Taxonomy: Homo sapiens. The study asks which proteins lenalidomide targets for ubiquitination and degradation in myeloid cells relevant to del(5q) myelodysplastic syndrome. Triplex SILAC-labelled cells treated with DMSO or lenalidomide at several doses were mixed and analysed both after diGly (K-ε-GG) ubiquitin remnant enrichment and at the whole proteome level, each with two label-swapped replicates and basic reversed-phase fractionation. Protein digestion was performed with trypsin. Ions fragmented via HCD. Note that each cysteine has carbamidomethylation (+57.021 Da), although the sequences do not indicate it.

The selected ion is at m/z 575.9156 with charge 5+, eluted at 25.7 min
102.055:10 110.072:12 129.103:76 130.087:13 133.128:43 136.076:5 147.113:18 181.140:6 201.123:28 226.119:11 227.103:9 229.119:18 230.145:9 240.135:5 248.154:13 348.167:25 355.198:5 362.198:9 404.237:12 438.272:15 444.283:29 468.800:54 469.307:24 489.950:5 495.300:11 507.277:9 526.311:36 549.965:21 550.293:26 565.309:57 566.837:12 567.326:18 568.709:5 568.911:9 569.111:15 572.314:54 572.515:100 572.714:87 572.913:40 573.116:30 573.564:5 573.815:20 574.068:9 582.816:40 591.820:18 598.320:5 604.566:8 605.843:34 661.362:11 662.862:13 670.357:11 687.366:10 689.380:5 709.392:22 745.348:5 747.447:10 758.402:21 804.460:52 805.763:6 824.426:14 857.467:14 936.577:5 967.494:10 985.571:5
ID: EVKVEPEKKDPEKEPQKVANEPSLK
How sure: highly likely
Other candidates: nothing close
Chemical formula: C126H211N33O43; Intensity explained: 60%; Bonds covered: 11 of 24; Protein match: Ensconsin (MAP7, Q14244)
Interpreted peaks:
572.515,prec-NH3(5+)
572.714,prec-NH3(5+) isotope
129.103,y1-H2O
565.309,y15(3+)
572.314,prec-H2O(5+)
572.913,prec-NH3(5+) 2nd isotope
582.816,b10-H2O(2+)
605.843,y11(2+)
573.116,prec-NH3(5+) 3rd isotope
444.283,y4
201.123,a2
758.402,y7
147.113,y1
591.820,b10(2+)
229.119,b2
438.272,b4-H2O
857.467,y8
824.426,b14-H2O(2+)
130.087,y1-NH3
404.237,y11(3+)
226.119,PQ internal
670.357,y12(2+)
661.362,y12-H2O(2+)
102.055,a1
687.366,y6
227.103,EP internal
489.950,y13(3+)
355.198,PEK internal
985.571,y9
598.320,PEKKD internal